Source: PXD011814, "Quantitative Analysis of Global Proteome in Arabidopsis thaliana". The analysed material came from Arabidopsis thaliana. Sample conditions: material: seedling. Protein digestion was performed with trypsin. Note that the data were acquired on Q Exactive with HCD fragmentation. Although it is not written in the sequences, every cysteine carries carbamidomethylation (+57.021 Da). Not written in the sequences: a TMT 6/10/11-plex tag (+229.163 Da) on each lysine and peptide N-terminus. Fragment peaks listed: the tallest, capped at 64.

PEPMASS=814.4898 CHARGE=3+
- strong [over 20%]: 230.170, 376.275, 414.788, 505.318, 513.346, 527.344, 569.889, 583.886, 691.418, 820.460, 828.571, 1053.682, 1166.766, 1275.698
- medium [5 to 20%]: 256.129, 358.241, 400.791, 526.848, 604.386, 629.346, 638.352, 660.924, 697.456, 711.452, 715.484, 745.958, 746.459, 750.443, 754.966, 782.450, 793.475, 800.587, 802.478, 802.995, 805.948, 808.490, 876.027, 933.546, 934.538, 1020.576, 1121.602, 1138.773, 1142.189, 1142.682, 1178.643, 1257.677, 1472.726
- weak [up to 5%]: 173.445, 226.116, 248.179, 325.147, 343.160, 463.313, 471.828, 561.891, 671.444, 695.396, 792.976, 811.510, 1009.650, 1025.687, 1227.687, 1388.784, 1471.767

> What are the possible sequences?
QKLPQLPGTSIESVEK
Match confidence: firm

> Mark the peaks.
376.28: y(1) +K, 505.32: y(2) +E, 604.39: y(3) +V, 691.42: y(4) +S, 820.46: y(5) +E, 933.55: y(6) +I, 1020.58: y(7) +S, 1178.64: y(9) +GT, 1275.70: y(10) +P, 638.35: y(10)++, 1388.78: y(11) +L, 715.48: b(2) +QK, 828.57: b(3) +L, 414.79: b(3)++, 463.31: b(4)++ +P, 1053.68: b(5) +Q, 527.34: b(5)++, 1166.77: b(6) +L, 583.89: b(6)++, 660.92: b(8)++ +PG, 711.45: b(9)++ +T, 754.97: b(10)++ +S, 811.51: b(11)++ +I, 876.03: b(12)++ +E, 1257.68: y(10)-H2O, 629.35: y(10)-H2O++, 745.96: b(10)-H2O++, 803.00: b(11)-NH3++, 1025.69: a(5), 1138.77: a(6), 808.49: prec-H2O+++, 226.12: internal-PQ, 256.13: internal-PGT, 343.16: internal-PGTS, 230.17: tag ion, 746.46: b(10)-H2O++ iso1